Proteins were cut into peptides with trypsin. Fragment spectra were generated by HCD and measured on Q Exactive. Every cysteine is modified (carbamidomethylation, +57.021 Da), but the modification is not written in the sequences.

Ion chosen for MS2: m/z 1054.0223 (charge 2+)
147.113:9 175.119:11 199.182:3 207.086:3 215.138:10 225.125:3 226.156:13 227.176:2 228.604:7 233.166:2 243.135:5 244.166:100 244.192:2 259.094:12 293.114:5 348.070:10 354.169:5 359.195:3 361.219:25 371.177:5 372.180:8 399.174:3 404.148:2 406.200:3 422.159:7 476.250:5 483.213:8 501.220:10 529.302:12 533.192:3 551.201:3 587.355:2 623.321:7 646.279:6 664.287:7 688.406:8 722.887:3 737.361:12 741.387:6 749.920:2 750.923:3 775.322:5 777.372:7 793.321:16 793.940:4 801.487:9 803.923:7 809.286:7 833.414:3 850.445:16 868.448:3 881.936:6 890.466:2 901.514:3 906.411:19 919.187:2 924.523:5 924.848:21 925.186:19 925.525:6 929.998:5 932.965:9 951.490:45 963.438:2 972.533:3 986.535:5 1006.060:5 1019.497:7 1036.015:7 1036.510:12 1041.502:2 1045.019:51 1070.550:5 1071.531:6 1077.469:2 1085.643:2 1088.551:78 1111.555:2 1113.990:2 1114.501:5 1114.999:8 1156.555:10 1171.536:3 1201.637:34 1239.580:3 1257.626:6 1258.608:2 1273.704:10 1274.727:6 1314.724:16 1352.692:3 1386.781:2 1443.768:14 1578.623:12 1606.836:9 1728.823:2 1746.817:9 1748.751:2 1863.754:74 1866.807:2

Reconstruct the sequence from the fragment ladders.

The precursor ion at m/z 1054.0223 carries charge 2+, so its neutral mass is 2106.030 Da.

y series, C-terminal residue first, counted from water plus a proton (19.018):
y1 175.119: +156.101 = R
y3 361.219: +186.100 = possibly S + V
y4 476.250: +115.031 = D
y5 623.321: +147.071 = F
y6 737.361: +114.040 = N
y7 850.445: +113.084 = L/I
y8 951.490: +101.045 = T
y9 1088.551: +137.061 = H
y10 1201.637: +113.086 = L/I
y11 1314.724: +113.087 = L/I
y12 1443.768: +129.044 = E
y13 1606.836: +163.068 = Y
Interval from the last y ion to the full peptide (MH+): 500.20 = a stretch of undetermined residues

b series, N-terminal residue first, counted from a proton (1.007):
b2 243.135: +242.128 = possibly E + L/I, or K + N
b3 372.180: +129.045 = E
b4 501.220: +129.040 = E
b5 664.287: +163.067 = Y
b6 793.321: +129.034 = E
b7 906.411: +113.090 = L/I
b8 1019.497: +113.086 = L/I
b9 1156.555: +137.058 = H
b ion 1746.817: +590.262 = a stretch of undetermined residues
From: last b ion; to: whole peptide (MH+ - H2O); difference: 342.21 = a stretch of undetermined residues

Sequence with mass gaps: [242.128]EEYELLHTLNFD[186.100]R. L = Leu or Ile.

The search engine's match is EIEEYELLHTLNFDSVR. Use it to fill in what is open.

- EI: calculated 242.127, observed 242.128
- SV: calculated 186.100, observed 186.100
Total: 2106.027 Da calculated, 2106.030 Da from the precursor.

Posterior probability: 99%
Marked peaks:
1088.551	y9
1045.019	parent-H2O 2+
951.490	y8
1201.637	y10
361.219	y3
906.411	b7
1314.724	y11
850.445	y7
793.321	b6
1443.768	y12
737.361	y6
259.094	internal EE
175.119	y1
501.220	b4
1156.555	b9
215.138	a2
1606.836	y13
1746.817	b14
932.965	y15 2+
483.213	b4-H2O
372.180	b3
1019.497	b8
803.923	y13 2+
422.159	internal EEY
623.321	y5
664.287	b5
1071.531	y9-NH3
646.279	b5-H2O
243.135	b2
1070.550	y9-H2O
354.169	b3-H2O
476.250	y4
775.322	b6-H2O
293.114	internal EY
833.414	y7-NH3
868.448	y14 2+
1239.580	b10-H2O
225.125	b2-H2O
551.201	internal EEYE
199.182	internal LL-CO
406.200	internal YEL
1352.692	b11-H2O
404.148	internal EEY-H2O
1728.823	b14-H2O
227.176	internal LL